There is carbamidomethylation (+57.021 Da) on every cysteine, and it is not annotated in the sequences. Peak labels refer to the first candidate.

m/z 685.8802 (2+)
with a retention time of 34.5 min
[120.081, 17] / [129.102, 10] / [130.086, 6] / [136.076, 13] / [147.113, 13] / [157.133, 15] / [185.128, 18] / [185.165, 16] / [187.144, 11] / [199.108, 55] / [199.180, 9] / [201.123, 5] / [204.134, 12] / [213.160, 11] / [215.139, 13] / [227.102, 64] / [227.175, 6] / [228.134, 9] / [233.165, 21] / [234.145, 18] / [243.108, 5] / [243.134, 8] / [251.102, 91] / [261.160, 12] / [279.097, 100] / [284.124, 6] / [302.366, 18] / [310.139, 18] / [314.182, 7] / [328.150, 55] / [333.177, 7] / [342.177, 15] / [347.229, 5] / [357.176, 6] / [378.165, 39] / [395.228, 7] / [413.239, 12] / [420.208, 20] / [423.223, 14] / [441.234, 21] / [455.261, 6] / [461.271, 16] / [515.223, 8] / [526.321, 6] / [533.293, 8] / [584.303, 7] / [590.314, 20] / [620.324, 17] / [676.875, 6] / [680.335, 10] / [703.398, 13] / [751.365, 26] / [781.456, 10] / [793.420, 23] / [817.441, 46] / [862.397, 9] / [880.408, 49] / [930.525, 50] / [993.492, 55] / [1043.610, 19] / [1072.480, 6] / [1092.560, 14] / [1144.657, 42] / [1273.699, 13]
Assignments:
147.113 y1
234.145 y2
347.229 y3
461.271 y4
590.314 y5
703.398 y6
817.441 y7
930.525 y8
1043.610 y9
1144.657 y10
1273.699 y11
227.102 b2
328.150 b3
441.234 b4
129.102 y1-H2O
130.086 y1-NH3
310.139 b3-H2O
423.223 b4-H2O
199.108 a2
413.239 a4
676.875 precursor-H2O++
357.176 int. NIE
Leading candidate: PETIINIENLSK 99%
Modified residues: none | Chemical formula: C60H103N15O21 | Intensity explained: 40% | Bond coverage: 11 of 11 | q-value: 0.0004 | Observed mass: 1369.746 Da
Further peaks fit a co-eluting peptide: DYVIEMSLSEGK [z=2] - y2 204.134, b2 279.097, y3 333.177, b3 378.165, y4 420.208, y5 533.293, y6 620.324, y7 751.365, y8 880.408, y9 993.492, y10 1092.560

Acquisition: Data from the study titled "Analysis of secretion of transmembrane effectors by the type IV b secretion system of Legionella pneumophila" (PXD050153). Organism(s): Legionella pneumophila. The protease here was trypsin. Setup: Q Exactive, HCD.